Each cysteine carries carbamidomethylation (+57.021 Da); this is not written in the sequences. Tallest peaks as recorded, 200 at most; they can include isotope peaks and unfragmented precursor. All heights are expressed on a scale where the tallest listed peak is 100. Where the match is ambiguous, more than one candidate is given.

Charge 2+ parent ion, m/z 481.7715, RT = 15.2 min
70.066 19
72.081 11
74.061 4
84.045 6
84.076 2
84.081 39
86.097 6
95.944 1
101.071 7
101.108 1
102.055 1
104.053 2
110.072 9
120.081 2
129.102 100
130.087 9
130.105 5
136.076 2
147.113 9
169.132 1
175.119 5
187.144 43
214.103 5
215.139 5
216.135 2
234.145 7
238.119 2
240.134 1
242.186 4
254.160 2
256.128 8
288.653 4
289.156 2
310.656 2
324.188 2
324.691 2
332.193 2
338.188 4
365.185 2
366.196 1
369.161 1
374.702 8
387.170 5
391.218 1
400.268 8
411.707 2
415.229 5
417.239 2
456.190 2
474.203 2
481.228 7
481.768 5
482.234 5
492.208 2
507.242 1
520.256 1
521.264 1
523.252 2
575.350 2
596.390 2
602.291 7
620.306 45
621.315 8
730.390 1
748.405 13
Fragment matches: [(147.113, "y(1) +K"), (234.145, "y(2) +S"), (365.185, "y(3) +M"), (523.252, "y(5) +GT"), (620.306, "y(6) +P"), (310.656, "y(6)(2+)"), (748.405, "y(7) +K"), (374.702, "y(7)(2+)"), (215.139, "b(2) +TL"), (129.102, "y(1)-H2O"), (130.087, "y(1)-NH3"), (216.135, "y(2)-H2O"), (602.291, "y(6)-H2O"), (730.390, "y(7)-H2O"), (366.196, "y(7)-NH3(2+)"), (74.061, "a(1)"), (187.144, "a(2)"), (481.768, "precursor(2+)"), (238.119, "int PGT-H2O"), (242.186, "int LK"), (256.128, "int PGT"), (387.170, "int PGTM"), (474.203, "int PGTMS"), (70.066, "immonium P"), (84.081, "immonium K-NH3"), (86.097, "immonium L/I"), (101.108, "immonium K"), (104.053, "immonium M"), (130.105, "y(1)-H2O iso1"), (621.315, "y(6) iso1")]
Interpretation: TLKPGTMSK 0.99
Mods: none | Theoretical neutral mass: 961.5267 Da | Precursor error: +1.9 ppm | Share of listed intensity explained: 76% | Bonds covered: 6 of 8 | Neutral mass: 961.528 Da | Order not fixed by the main ion series: T1-L2, G5-T6

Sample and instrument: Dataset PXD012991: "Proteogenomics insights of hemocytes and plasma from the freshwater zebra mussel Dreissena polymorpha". Species: Dreissena polymorpha. enzyme=trypsin. Measurements were performed with Q Exactive as the instrument.